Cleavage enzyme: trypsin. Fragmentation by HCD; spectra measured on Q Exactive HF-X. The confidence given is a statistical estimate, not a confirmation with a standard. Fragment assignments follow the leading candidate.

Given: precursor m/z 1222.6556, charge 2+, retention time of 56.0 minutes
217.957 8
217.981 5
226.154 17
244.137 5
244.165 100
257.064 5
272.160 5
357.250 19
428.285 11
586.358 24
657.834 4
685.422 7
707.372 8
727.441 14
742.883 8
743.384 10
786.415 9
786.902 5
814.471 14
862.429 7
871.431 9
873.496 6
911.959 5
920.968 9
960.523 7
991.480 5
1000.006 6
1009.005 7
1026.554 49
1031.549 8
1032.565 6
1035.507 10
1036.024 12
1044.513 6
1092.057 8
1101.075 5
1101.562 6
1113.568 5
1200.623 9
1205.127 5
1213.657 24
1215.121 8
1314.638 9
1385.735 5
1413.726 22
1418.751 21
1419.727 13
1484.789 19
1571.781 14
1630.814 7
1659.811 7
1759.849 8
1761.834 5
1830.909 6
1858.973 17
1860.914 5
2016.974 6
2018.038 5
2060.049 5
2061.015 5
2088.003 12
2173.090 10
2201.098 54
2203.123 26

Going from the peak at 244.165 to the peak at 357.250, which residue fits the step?
Gap: 113.085 | Match: leucine or isoleucine (L/I) | Residue mass: 113.084

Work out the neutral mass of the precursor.
The calculation (m/z − 1.00728) × 2 returns 2443.297 Da.

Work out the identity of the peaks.
226.15 = y2-H2O | 244.17 = y2 | 272.16 = b3 | 357.25 = y3 | 428.29 = y4 | 586.36 = y6 | 657.83 = b13^2 | 685.42 = y7 | 707.37 = b14^2 | 727.44 = b7 | 742.88 = b15^2 | 743.38 = b15^2 M+1 | 786.42 = b16^2 | 814.47 = b8 | 871.43 = b18-H2O^2 | 873.50 = y9 | 920.97 = b19-H2O^2 | 960.52 = y10 | 1000.01 = b21-H2O^2 | 1009.01 = b21^2 | 1026.55 = b10 | 1035.51 = b22-H2O^2 | 1036.02 = b22-NH3^2 | 1044.51 = b22^2 | 1092.06 = b23-H2O^2 | 1101.08 = b23^2 | 1113.57 = b11 | 1200.62 = b12 | 1213.66 = parent-H2O^2 | 1385.74 = a14 | 1413.73 = b14 | 1418.75 = y15 | 1484.79 = b15 | 1571.78 = b16 | 1630.81 = y17 | 1759.85 = b18 | 1858.97 = b19 | 2201.10 = b23

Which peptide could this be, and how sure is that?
{"GLTVVTRSPDSSNVASSTVGTALPK": 0.99}

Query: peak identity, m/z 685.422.
m/z 685.422 is due to y7, that is, the last 7 residues (VGTALPK), charge 1+.

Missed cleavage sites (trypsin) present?
Total missed: 1 (after R7).

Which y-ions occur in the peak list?
y2, y3, y4, y6, y7, y9, y10, y15 and y17.